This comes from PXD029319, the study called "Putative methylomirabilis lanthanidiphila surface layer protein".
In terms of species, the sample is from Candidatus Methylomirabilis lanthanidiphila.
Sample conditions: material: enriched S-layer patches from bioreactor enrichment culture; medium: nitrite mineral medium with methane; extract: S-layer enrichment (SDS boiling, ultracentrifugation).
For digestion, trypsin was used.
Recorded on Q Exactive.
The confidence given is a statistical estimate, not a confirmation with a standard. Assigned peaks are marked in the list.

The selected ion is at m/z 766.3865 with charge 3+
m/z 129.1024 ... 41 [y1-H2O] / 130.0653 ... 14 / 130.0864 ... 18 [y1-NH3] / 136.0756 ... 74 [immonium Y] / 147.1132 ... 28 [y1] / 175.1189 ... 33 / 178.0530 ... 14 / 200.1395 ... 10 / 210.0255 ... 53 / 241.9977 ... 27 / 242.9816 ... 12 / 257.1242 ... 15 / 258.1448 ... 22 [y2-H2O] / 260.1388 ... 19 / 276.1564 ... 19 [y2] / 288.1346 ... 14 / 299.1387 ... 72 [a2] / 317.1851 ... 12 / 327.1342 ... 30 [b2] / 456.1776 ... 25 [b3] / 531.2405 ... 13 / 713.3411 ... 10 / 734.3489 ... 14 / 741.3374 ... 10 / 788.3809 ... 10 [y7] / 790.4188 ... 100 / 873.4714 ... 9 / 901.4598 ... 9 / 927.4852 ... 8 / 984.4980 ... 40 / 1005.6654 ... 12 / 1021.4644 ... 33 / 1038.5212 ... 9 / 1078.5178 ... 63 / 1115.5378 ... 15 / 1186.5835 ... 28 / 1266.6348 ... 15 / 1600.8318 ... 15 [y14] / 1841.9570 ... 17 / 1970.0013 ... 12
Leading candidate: YYELQIEKTQGRPATQDEK (confidence 90%)
Elemental formula: C100H157N27O35; Calculated mass: 2296.1335 Da; Intensity explained: 35%; Species: Candidatus Methylomirabilis; Residues the ladder does not order: L4-Q5, I6-R12, P13-D17